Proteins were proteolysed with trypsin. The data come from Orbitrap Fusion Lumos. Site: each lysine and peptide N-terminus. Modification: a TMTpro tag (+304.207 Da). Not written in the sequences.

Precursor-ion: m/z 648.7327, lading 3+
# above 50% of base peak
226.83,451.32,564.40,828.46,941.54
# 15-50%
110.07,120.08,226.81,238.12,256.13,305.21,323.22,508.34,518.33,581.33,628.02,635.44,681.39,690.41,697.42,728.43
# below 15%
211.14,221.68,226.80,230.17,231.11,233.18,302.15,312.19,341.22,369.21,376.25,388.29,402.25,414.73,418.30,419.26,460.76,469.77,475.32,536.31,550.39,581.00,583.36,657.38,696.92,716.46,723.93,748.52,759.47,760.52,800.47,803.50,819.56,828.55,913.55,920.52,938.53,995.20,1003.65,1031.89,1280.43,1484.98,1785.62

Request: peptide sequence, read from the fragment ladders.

The 3+ precursor at m/z 648.7327 corresponds to a neutral mass of 1943.176 Da.

The y-ion series, read from the C-terminus, with a start of 19.018 (water plus a proton):
y1 451.32: +432.30 = K(+304.21)
y2 564.40: +113.08 = L/I
y3 635.44: +71.04 = A
y4 748.52: +113.08 = L/I
y5 819.56: +71.04 = A
y7 1003.65: +184.09 = possibly P + S (order not shown)
MH+ exceeds the last y ion by 940.53, corresponding to a gap of unknown composition

b series, read from the N-terminus, starting from a proton (1.007):
b1 419.26: +418.25 = N with the terminal +304.21
b2 518.33: +99.07 = V
b3 681.39: +163.06 = Y
b4 828.46: +147.07 = F
b5 941.54: +113.08 = L/I

That gives NVYFL[184.09 Da]ALALK; these steps do not settle the rest. L = Leu or Ile.

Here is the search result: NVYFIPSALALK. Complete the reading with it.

- PS: calculated 184.085, observed 184.09
Its calculated mass is 1943.174 Da, and the precursor gives 1943.176.

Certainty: confident
Peak annotations: 451.32 (y1) | 828.46 (b4) | 564.40 (y2) | 941.54 (b5) | 120.08 (Imm-F) | 681.39 (b3) | 518.33 (b2) | 635.44 (y3) | 238.12 (int. PSA-H2O) | 256.13 (int. PSA) | 305.21 (intact tag) | 748.52 (y4) | 1003.65 (y7) | 800.47 (a4) | 419.26 (b1) | 369.21 (int. IPSA) | 913.55 (a5) | 819.56 (y5) | 211.14 (int. IP)